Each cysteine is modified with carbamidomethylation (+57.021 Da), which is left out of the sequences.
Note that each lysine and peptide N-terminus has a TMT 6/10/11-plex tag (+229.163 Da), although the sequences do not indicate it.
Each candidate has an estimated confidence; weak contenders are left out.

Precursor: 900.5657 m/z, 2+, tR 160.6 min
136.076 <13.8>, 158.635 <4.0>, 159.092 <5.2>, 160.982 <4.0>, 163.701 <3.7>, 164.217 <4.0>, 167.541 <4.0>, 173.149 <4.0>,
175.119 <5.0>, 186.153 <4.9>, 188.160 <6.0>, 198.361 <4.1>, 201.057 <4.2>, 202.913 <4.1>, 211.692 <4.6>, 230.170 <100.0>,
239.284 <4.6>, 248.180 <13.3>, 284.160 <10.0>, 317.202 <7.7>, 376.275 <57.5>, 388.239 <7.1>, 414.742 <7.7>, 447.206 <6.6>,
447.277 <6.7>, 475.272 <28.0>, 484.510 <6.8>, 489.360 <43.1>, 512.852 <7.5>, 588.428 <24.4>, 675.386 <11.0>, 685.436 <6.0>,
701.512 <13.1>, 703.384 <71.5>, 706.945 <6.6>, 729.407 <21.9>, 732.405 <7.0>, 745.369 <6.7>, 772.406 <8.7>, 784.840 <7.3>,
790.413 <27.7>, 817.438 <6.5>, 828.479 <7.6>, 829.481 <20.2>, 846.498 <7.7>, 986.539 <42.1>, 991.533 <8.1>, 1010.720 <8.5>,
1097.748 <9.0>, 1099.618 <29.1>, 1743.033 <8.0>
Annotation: intact tag 230.170 | internal-SPV 284.160 | b1+ 317.202 | y1+ 376.275 | b2+ 388.239 | a3+ 447.277 | b3+ 475.272 | y2+ 489.360 | y3+ 588.428 | a5+ 675.386 | y4+ 701.512 | b5+ 703.384 | y11++ 706.945 | b6-H2O+ 772.406 | b6+ 790.413 | b8+ 986.539 | y7+ 1010.720 | y8+ 1097.748 | b9+ 1099.618
Plausible peptides:
1) SASLDSPVLLVIK | firm, 99%
Mods: only the fixed ones | Monoisotopic mass: 1799.1174 Da | Backbone bonds with an ion: 10 of 12 | Organism: Homo sapiens | Precursor neutral mass: 1799.117 Da

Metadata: Sample from Homo sapiens. Proteins were proteolysed with trypsin. These are HCD spectra acquired on Q Exactive.